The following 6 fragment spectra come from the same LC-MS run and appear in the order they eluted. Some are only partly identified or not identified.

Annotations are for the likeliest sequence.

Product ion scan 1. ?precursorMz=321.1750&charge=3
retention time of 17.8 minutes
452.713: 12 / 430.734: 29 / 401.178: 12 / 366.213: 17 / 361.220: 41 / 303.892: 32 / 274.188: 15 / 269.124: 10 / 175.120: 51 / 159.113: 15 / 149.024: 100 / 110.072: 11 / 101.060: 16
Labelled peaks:
y1	175.120
y2	274.188
y3	361.220
y6 2+	366.213
y7 2+	430.734
internal ERD	401.178
What it could be:
* TERDVSVR - 0.99
Share of listed intensity explained: 46% | Precursor neutral mass: 960.503 Da | Order not shown by the fragments: R3-V5

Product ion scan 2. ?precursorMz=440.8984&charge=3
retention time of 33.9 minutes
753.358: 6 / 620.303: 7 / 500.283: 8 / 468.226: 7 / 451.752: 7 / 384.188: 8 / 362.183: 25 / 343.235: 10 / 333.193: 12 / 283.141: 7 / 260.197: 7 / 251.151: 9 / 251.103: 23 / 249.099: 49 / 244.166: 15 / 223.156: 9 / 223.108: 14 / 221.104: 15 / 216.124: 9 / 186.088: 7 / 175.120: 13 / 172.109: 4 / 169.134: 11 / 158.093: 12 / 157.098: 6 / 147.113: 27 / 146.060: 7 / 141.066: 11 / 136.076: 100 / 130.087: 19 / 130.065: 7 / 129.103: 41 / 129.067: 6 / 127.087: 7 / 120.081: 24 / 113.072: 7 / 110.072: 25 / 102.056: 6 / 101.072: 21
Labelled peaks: no ion series assigned
What it could be: none found
Precursor neutral mass: 1319.673 Da

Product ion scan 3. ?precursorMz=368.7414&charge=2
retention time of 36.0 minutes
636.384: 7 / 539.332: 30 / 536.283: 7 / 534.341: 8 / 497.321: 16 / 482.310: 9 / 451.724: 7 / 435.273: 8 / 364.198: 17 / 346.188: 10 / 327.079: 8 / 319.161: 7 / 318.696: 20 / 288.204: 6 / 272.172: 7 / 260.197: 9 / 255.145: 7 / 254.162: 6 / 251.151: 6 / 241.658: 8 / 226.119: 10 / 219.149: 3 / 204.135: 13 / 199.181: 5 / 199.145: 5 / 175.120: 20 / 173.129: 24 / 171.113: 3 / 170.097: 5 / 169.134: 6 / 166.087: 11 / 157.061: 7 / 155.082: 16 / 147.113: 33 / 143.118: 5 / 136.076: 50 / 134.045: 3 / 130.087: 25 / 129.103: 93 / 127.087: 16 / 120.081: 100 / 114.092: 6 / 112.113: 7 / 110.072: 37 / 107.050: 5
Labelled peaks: no ion series assigned
What it could be: not identified
Precursor neutral mass: 735.468 Da

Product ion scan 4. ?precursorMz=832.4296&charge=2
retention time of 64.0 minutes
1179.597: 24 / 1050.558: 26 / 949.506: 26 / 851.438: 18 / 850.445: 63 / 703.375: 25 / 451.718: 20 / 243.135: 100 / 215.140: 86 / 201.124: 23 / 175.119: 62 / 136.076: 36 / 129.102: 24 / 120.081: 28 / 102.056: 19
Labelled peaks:
y1	175.119
y6	703.375
y7	850.445
y8	949.506
y9	1050.558
y10	1179.597
b2	243.135
a2	215.140
internal TV	201.124
E immonium	102.056
F immonium	120.081
What it could be:
* LELEETVFLQATDR - 0.90
Share of listed intensity explained: 83% | From protein: Adiponectin A (C1QB, F7BUV8) | Taxon: Equus caballus | Precursor neutral mass: 1662.845 Da | Order not shown by the fragments: L1-E2, L3-E4, L9-D13

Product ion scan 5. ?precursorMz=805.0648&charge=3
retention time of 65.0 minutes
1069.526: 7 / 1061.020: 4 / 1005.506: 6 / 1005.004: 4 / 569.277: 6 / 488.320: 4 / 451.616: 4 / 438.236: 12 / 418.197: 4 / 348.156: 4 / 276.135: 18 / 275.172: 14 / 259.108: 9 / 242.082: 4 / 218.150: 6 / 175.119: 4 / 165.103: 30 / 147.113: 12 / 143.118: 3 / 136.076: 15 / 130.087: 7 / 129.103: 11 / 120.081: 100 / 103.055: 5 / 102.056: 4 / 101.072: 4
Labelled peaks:
y1	147.113
y2	218.150
y3	275.172
y4	438.236
y5	569.277
y18 2+	1005.004
y19 2+	1069.526
b2	276.135
y1-H2O	129.103
y1-NH3	130.087
b2-NH3	259.108
Q immonium	101.072
E immonium	102.056
F immonium	120.081
Y immonium	136.076
y18 2+ isotope	1005.506
What it could be:
* FQEGQEEERLALETALMYGAK - 0.90
Share of listed intensity explained: 78% | From protein: Coagulation factor XIII A chain (F13A1, F6UZI2) | Taxon: Equus caballus | Precursor neutral mass: 2412.173 Da | Order not shown by the fragments: F1-Q2, G4-L16

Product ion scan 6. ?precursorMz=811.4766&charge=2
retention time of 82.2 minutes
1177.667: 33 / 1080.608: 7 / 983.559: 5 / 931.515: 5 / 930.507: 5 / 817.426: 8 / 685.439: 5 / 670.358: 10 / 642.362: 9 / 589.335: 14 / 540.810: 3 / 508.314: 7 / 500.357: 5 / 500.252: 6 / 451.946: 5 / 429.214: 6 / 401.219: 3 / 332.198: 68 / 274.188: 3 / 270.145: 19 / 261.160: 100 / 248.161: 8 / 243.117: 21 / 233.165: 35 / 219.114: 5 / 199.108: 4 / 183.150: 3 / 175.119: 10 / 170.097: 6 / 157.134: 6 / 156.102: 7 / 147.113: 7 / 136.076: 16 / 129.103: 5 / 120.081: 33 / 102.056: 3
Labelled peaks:
y1	147.113
y2	248.161
y4	508.314
y9	983.559
y10	1080.608
y10 2+	540.810
y11	1177.667
y11 2+	589.335
b2	261.160
b3	332.198
y1-H2O	129.103
a2	233.165
internal FA	219.114
internal PPSF	429.214
internal PPSFA	500.252
F immonium	120.081
What it could be:
* IFAIPPSFAGIFLTK - 0.99
Share of listed intensity explained: 69% | From protein: Ig mu chain C region (IGHM, A0A3Q2H908) | Taxon: Equus caballus | Precursor neutral mass: 1620.939 Da | Order not shown by the fragments: I1-F2, S7-I11, F12-L13

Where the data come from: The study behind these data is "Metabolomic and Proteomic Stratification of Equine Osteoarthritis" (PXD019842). The sample material stems from Equus caballus. Sample details: material: synovial fluid; extract: ProteoMiner depleted. Protease used: trypsin. Data were collected on Q Exactive.